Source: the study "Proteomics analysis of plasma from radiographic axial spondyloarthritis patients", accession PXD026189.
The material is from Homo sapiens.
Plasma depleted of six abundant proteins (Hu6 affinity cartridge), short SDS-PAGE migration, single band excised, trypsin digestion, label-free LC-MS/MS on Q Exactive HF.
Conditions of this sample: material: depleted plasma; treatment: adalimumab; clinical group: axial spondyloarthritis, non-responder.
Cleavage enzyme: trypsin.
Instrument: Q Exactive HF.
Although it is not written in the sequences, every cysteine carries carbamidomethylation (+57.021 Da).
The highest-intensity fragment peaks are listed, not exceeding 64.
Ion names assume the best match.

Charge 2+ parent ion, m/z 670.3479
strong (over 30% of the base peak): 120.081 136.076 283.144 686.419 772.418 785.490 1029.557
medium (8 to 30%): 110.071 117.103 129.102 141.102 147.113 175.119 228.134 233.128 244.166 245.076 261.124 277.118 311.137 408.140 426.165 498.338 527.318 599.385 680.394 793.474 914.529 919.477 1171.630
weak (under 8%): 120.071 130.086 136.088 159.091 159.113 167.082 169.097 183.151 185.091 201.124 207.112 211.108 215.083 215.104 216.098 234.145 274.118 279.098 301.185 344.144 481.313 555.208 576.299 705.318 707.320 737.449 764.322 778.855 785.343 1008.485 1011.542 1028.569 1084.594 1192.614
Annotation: y1 +R at 175.119, y4 +PLL at 498.338, y5 +T at 599.385, y6 +S at 686.419, y7 +V at 785.490, y8 +Q[+0.9840] at 914.529, y9 +N[+0.9840] at 1029.557, y10 +Y at 1192.614, b2 +FY at 311.137, b3 +N[+0.9840] at 426.165, b4 +Q[+0.9840] at 555.208, y4-NH3 at 481.313, y9-H2O at 1011.542, a2 at 283.144, internal N[+0.9840]Q[+0.9840] at 245.076, internal YN[+0.9840] at 279.098, internal N[+0.9840]Q[+0.9840]V at 344.144, internal YN[+0.9840]Q[+0.9840] at 408.140, F immonium at 120.081, Y immonium at 136.076
Ranking:
  FYN[+0.9840]Q[+0.9840]VSTPLLR [near certain, 99%]
Formula: C62H94N14O19 | Calculated mass: 1338.6820 Da | Matched intensity: 66% | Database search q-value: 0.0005